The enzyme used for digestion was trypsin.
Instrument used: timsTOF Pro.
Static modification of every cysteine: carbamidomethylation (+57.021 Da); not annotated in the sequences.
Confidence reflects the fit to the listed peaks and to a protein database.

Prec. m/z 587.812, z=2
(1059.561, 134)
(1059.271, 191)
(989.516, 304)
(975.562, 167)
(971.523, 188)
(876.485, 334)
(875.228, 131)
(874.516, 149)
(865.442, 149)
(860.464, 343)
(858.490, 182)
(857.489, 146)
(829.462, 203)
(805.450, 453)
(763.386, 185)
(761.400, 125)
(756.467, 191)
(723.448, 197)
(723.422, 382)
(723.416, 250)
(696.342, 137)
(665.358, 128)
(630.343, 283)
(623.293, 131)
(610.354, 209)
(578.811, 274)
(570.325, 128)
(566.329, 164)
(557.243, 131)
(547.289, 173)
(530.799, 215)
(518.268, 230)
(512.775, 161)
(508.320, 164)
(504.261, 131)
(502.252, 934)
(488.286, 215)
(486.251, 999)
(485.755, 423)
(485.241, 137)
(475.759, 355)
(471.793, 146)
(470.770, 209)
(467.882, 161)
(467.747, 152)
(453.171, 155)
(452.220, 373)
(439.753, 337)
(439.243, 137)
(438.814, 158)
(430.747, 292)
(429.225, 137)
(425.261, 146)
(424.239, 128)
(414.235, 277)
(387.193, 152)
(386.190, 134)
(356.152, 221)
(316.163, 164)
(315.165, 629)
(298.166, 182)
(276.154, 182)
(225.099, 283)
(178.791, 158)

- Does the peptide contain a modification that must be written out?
  None to report.

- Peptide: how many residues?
  The peptide is 10 residues long.

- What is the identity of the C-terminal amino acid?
  Lysine (K)

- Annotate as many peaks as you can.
  276.154 -> y2, 502.252 -> y4, 630.343 -> y5, 761.400 -> y6, 860.464 -> y7, 315.165 -> b3, 414.235 -> b4, 387.193 -> y3-H2O, 485.755 -> y8-H2O++, 486.251 -> y8-NH3++, 578.811 -> precursor-H2O++

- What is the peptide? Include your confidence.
  SVQVMKPEEK (98%)

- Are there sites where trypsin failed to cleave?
  None were missed.

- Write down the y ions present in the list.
  y2, y4, y5, y6 and y7.

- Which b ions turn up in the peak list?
  b3 and b4.

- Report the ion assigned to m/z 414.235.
  That peak, m/z 414.235, is b4: the first 4 residues (SVQV), charge 1+.